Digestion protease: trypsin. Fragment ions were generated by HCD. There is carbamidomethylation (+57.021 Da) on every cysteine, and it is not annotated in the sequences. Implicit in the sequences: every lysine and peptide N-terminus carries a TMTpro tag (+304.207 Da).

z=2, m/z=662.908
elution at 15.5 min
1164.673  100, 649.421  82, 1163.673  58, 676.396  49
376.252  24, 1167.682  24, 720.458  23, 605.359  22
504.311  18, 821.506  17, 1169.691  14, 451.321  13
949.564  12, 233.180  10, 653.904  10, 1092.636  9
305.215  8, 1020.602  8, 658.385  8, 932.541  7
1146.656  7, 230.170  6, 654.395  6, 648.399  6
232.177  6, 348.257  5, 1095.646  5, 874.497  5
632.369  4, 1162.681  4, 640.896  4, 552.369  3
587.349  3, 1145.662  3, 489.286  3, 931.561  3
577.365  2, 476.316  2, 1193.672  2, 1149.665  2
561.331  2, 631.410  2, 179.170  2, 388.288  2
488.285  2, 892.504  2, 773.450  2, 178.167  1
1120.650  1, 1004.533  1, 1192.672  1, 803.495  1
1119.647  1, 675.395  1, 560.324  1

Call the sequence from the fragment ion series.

The precursor, m/z 662.908 with charge state 2+, has neutral mass 1323.801 Da.

Series: y; read from: C-terminus; start: water plus a proton (19.018):
y1 451.321: +432.303 = K(+304.21)
y2 552.369: +101.048 = T
y3 649.421: +97.052 = P
y4 720.458: +71.037 = A
y5 821.506: +101.048 = T
y6 949.564: +128.058 = Q
Subtracting the last y ion from MH+: 375.24 = A with the terminal +304.21

For the b series, read from the N-terminus and start from a proton (1.007):
b1 376.252: +375.245 = A with the terminal +304.21
b2 504.311: +128.059 = Q
b3 605.359: +101.048 = T
b4 676.396: +71.037 = A
b5 773.450: +97.054 = P
b6 874.497: +101.047 = T
Delta mass, final b ion to full peptide (MH+ minus water): 432.30 = K(+304.21)

So the match is AQTAPTK, and its mass works out to 1323.801 Da.

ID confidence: almost certain
Peak identities: y3 at 649.421, b4 at 676.396, b1 at 376.252, y4 at 720.458, b3 at 605.359, b2 at 504.311, y5 at 821.506, y1 at 451.321, y6 at 949.564, parent-H2O^2 at 653.904, cleaved tag at 305.215, b4-H2O at 658.385, y6-NH3 at 932.541, parent-NH3^2 at 654.395, a4 at 648.399, a1 at 348.257, b6 at 874.497, y2 at 552.369, b3-H2O at 587.349, y6-H2O at 931.561, a3 at 577.365, a2 at 476.316, y3-H2O at 631.410, b5 at 773.450, y5-H2O at 803.495